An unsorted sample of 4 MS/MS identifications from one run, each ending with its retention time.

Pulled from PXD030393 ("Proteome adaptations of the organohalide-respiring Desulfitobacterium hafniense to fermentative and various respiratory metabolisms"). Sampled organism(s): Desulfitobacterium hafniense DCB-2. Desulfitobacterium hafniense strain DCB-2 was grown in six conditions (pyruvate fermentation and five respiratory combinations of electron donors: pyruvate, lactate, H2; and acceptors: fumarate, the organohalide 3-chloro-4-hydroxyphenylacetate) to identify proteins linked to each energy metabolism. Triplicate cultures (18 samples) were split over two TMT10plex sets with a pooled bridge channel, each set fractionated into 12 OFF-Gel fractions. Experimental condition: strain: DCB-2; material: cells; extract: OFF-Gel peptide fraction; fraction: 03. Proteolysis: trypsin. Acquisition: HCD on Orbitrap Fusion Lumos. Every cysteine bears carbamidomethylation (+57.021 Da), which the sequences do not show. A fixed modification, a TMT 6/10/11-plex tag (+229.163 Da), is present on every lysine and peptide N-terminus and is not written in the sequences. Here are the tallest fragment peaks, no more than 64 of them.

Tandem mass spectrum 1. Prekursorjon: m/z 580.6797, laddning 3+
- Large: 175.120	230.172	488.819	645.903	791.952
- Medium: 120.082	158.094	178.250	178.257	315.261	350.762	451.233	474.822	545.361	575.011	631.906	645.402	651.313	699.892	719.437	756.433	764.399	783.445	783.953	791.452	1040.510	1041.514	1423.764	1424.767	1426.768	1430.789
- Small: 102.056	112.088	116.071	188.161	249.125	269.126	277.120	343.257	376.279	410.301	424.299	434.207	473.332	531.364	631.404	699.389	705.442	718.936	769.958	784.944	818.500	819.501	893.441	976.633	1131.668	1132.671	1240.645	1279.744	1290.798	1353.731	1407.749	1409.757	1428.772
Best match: LKFEIAEFER
Probability: 99%
Could also be: none
Fragment assignments: 102.056 immonium E; 112.088 immonium R-NH3; 120.082 immonium F; 158.094 y1-NH3; 175.120 y1; 230.172 tag ion; 315.261 a1; 343.257 b1; 350.762 b2 2+; 424.299 b3 2+; 434.207 y3-NH3; 451.233 y3; 488.819 b4 2+; 545.361 b5 2+; 645.402 b7 2+; 651.313 y5; 699.389 y9 2+; 718.936 b8 2+; 764.399 y6; 893.441 y7; 976.633 b4; 1040.510 y8; 1041.514 y8 M+1
Retention time: 97.6 min

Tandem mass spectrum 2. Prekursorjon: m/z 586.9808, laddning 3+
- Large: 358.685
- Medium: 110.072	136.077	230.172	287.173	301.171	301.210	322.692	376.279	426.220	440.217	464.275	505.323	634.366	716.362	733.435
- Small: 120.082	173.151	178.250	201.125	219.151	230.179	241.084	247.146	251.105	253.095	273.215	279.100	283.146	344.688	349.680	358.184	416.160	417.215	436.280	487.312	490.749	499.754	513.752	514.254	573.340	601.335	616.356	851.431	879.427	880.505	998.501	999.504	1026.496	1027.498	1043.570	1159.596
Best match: AYHDYFVEEK
Probability: 99%
Could also be: none
Fragment assignments: 110.072 immonium H; 120.082 immonium F; 136.077 immonium Y; 219.151 internal FV-CO; 230.172 tag ion; 247.146 internal FV; 251.105 internal DY-CO; 253.095 internal HD; 273.215 a1; 279.100 internal DY; 301.171 b3 2+; 301.210 b1; 349.680 b4-H2O 2+; 358.685 b4 2+; 376.279 y1; 416.160 internal YHD; 436.280 a2; 440.217 b5 2+; 464.275 b2; 487.312 y2-H2O; 505.323 y2; 513.752 b6 2+; 514.254 b6 2+ M+1; 573.340 a3; 601.335 b3; 616.356 y3-H2O; 634.366 y3; 716.362 b4; 733.435 y4; 851.431 a5; 879.427 b5; 880.505 y5; 998.501 a6; 999.504 a6 M+1; 1026.496 b6; 1027.498 b6 M+1; 1043.570 y6
Retention time: 75.6 min

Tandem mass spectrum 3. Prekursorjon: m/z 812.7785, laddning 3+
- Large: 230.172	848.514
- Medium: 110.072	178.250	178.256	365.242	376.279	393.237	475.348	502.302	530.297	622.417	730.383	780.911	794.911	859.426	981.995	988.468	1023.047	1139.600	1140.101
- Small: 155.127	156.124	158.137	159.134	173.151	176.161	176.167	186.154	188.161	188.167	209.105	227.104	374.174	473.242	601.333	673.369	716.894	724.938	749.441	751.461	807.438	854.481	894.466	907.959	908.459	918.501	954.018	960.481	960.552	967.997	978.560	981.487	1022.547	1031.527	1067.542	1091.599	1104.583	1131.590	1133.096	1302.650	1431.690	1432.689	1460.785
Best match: YHAEEEKNEPEFVK
Probability: 99%
Could also be: none
Fragment assignments: 110.072 immonium H; 209.105 internal HA; 227.104 internal EP; 230.172 tag ion; 365.242 a1; 374.174 internal PEF; 376.279 y1; 393.237 b1; 473.242 internal PEFV; 475.348 y2; 502.302 a2; 530.297 b2; 601.333 b3; 622.417 y3; 673.369 b7 2+; 724.938 y8 2+; 730.383 b4; 751.461 y4; 794.911 b9 2+; 848.514 y5; 859.426 b5; 907.959 b11 2+; 908.459 b11 2+ M+1; 918.501 y11 2+; 954.018 y12 2+; 981.487 b12 2+; 981.995 b12 2+ M+1; 988.468 b6; 1022.547 y13 2+; 1023.047 y13 2+ M+1; 1091.599 y7
Retention time: 69.2 min

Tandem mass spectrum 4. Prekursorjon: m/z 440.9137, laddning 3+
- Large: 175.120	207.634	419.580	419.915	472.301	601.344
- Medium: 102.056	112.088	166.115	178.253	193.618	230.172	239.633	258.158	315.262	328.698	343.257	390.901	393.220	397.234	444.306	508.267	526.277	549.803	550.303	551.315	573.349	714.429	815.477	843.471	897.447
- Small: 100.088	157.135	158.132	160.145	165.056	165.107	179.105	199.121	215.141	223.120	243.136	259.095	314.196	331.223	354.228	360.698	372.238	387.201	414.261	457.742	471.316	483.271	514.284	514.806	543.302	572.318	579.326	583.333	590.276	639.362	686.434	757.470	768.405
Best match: LEELEM(ox)RR
Probability: 99%
Could also be: none
Fragment assignments: 102.056 immonium E; 112.088 immonium R-NH3; 166.115 y2 2+; 175.120 y1; 207.634 y3-CH4SO 2+; 230.172 tag ion; 239.633 y3 2+; 314.196 y2-NH3; 315.262 a1; 328.698 y5-CH4SO 2+; 331.223 y2; 343.257 b1; 360.698 y5 2+; 414.261 y3-CH4SO; 419.580 parent-CH4SO 3+; 419.915 parent-CH4SO 3+ M+1; 444.306 a2; 472.301 b2; 543.302 y4-CH4SO; 573.349 a3; 583.333 b3-H2O; 590.276 y4-NH3; 601.344 b3; 686.434 a4; 714.429 b4; 815.477 a5; 843.471 b5
Retention time: 67.0 min